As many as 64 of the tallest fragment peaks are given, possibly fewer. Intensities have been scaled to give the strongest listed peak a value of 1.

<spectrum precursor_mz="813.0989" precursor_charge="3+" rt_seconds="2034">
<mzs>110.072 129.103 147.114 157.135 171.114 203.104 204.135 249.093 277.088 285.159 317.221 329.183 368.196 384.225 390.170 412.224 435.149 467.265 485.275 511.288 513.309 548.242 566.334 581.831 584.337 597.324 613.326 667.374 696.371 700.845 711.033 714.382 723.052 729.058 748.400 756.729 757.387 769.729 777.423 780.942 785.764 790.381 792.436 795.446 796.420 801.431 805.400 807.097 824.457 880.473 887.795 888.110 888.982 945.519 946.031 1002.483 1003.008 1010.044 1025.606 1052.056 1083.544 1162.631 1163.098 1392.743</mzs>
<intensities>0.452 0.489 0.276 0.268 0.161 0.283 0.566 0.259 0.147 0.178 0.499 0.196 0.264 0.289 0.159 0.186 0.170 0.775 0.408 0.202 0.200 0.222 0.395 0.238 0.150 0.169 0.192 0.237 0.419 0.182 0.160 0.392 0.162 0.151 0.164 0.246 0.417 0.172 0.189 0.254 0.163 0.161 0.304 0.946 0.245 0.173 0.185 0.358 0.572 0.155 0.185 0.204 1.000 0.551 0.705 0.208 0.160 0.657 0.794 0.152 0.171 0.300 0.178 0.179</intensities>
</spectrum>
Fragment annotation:
888.982	y18^2
1025.606	y11
1010.044	y20^2
824.457	y17^2
204.135	y2
945.519	y19^2
317.221	y3
129.103	y1-H2O
110.072	immonium H
807.097	precursor-H2O^3
147.114	y1
780.942	y16^2
581.831	y12^2
548.242	b5
1002.483	b20-H2O^2
513.309	y11^2
1083.544	y21^2
597.324	b6-CH4SO
171.114	b2
390.170	int. M[+15.9949]EI
880.473	y18-NH3^2
Likeliest peptide: LGTM[+15.9949]EIESALVDHPAVAEAAVIGK
Match probability: 0.99
PTMs: oxidation on M4
Chemical formula: C106H177N27O36S
Precursor mass error: +7.3 ppm
Matched intensity: 42%
Cleavages seen: 12 of 23
Protein: Acetyl-coenzyme A synthetase (acsA, A0A1M6ANU2)
Precursor neutral mass: 2436.275 Da
Order not fixed by the main ion series: L1-G2, A9-D12, P14-V21

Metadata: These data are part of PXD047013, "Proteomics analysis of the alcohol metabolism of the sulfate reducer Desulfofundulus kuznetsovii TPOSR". The sample analysed here came from Desulfofundulus sp. TPOSR. Recorded for this sample: strain: TPOSR (DSM 110707); genome: GCF_011393055.1; material: cells; treatment: methanol (20 mM) as electron donor; time: mid-exponential phase. Cleavage enzyme: trypsin. Which instrument and fragmentation? Orbitrap Exploris 480 and HCD.